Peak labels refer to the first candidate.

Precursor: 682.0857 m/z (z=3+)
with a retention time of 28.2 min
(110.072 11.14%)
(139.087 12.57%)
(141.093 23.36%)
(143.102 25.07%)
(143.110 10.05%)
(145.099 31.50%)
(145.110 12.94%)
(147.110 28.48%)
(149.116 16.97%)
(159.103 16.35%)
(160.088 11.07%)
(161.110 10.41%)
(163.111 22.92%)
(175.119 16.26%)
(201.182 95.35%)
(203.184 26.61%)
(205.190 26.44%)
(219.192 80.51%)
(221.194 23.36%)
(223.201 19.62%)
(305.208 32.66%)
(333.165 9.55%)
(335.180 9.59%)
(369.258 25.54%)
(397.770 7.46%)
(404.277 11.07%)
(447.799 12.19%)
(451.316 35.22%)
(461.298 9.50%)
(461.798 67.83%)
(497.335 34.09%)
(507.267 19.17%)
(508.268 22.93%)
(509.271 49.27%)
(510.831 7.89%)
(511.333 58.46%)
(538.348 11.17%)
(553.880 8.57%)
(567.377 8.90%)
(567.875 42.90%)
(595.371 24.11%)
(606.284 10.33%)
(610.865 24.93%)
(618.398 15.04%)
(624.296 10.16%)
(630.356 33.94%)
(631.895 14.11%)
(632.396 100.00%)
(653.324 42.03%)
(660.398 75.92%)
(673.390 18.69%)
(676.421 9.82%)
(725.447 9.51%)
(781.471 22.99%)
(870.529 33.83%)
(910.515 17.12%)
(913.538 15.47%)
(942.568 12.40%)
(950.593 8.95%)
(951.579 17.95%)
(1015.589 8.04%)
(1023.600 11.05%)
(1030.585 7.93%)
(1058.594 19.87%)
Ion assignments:
451.316  y1 +K[iTRAQ8plex]
538.348  y2 +S
595.371  y3 +G
781.471  y5 +VS
910.515  y6 +E
1023.600  y7 +L
369.258  b1(2+) +[iTRAQ8plex]-K[iTRAQ8plex]
397.770  b2(2+) +G
461.798  b3(2+) +Q
511.333  b4(2+) +V
567.875  b5(2+) +L
632.396  b6(2+) +E
725.447  b8(2+) +VS
Hits:
1. [iTRAQ8plex]-K[iTRAQ8plex]GQVLEVSGSK[iTRAQ8plex], 99%
Modifications: an iTRAQ 8-plex tag on the N-terminus, an iTRAQ 8-plex tag on K1 and an iTRAQ 8-plex tag on K11
Elemental formula: C69[13C]21H158N23[15N]3O26
Theoretical neutral mass: 2043.2456 Da
Precursor error: -5.1 ppm
Cleavages seen: 9 of 10
From protein: Vacuolar ATP synthase subunit B K form (C7M84_017243, A0A423SKV8)
Order not fixed by the main ion series: V7-S8

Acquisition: Species: Penaeus vannamei. Sample conditions: material: hepatopancreas; treatment: white spot syndrome virus infection; time: 12 h post infection. Protease used: trypsin. The mass spectrometer used for acquisition was Q Exactive HF.